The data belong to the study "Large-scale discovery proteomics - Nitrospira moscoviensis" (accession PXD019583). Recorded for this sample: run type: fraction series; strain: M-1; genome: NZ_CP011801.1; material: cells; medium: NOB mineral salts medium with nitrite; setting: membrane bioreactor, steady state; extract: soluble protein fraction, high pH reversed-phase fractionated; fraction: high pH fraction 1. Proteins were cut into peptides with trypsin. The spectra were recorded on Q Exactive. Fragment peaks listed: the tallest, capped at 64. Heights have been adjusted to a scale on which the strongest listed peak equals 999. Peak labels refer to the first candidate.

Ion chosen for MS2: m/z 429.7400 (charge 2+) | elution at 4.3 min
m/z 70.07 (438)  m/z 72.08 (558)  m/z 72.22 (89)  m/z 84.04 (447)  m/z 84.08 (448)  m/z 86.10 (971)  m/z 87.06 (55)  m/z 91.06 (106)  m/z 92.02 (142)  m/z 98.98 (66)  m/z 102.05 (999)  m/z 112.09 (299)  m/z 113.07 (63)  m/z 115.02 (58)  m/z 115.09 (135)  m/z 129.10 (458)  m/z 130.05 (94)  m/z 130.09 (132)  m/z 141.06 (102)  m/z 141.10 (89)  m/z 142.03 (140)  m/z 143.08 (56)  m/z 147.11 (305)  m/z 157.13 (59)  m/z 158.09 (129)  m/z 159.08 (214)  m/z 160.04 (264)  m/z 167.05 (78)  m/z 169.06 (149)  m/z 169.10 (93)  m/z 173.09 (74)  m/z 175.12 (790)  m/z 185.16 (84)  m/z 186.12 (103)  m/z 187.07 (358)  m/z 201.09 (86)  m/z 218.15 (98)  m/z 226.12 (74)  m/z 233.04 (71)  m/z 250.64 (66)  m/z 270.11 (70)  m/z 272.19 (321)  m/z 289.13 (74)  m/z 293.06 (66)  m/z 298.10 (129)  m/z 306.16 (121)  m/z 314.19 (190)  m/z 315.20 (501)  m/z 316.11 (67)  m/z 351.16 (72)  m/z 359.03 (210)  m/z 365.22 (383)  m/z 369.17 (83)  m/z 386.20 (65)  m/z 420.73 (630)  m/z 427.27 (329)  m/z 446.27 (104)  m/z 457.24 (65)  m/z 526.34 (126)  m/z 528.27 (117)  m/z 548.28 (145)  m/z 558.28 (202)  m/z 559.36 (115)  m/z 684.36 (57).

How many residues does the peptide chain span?
7 residues long.

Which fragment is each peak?
102.05 a(1) | 86.10 imm(L/I) | 175.12 y(1) | 420.73 parent-H2O²⁺ | 72.08 imm(V) | 84.04 imm(E-H2O) | 365.22 y(6)²⁺ | 187.07 b(2) | 427.27 y(3)-NH3 | 272.19 y(4)²⁺ | 112.09 imm(R-NH3) | 159.08 a(2) | 314.19 y(2)-NH3 | 169.06 b(2)-H2O | 298.10 b(3)-H2O | 158.09 y(1)-NH3 | 526.34 y(4)-NH3 | 316.11 b(3) | 684.36 b(6)

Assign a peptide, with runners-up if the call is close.
EGEVIRR
Confidence: 98%
Other possibilities: none close

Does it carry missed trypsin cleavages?
Uncut after R6; total 1.

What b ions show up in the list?
b2, b3 and b6.

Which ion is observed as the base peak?
That's a(1) at m/z 102.05, in other words the first residue (E), charge 1+, minus CO.

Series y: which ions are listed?
y1, y4 and y6.